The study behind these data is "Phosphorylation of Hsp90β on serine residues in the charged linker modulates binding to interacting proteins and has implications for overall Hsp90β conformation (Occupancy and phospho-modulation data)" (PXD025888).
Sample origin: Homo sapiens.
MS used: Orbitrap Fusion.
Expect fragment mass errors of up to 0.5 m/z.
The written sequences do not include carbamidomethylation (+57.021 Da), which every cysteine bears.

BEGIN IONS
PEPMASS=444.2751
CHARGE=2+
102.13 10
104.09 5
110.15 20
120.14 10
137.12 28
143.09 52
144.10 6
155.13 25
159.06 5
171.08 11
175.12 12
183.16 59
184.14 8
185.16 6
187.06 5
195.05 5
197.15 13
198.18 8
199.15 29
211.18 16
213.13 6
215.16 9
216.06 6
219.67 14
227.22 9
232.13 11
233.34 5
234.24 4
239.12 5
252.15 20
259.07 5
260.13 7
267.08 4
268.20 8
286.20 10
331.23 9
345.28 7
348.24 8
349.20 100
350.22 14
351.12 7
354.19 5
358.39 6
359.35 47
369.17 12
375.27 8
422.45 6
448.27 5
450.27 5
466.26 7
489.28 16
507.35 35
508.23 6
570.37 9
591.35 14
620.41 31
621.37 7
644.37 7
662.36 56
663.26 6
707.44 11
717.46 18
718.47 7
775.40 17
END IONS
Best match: AVPIGTPPK(+8.01)
Assignment confidence: 99%
Elemental formula: C35[13C]6H70N8[15N]2O11
Mass error: -1.2 ppm
Matched intensity: 47%
From protein: Protein PAT1 homolog 1 (PATL1, Q86TB9)
Location: 189-197
Order not shown by the fragments: A1-V2
What each peak is:
y3	349.20
a2	143.09
y7^2+	359.35
y5	507.35
y6	620.41
y1-H2O	137.12
y1	155.13
y2	252.15
y7	717.46
y5-H2O	489.28
y3 M+1	350.22
b2	171.08
y3-H2O	331.23
b3	268.20
y6 M+1	621.37
y7 M+1	718.47
y5 M+1	508.23
y4	450.27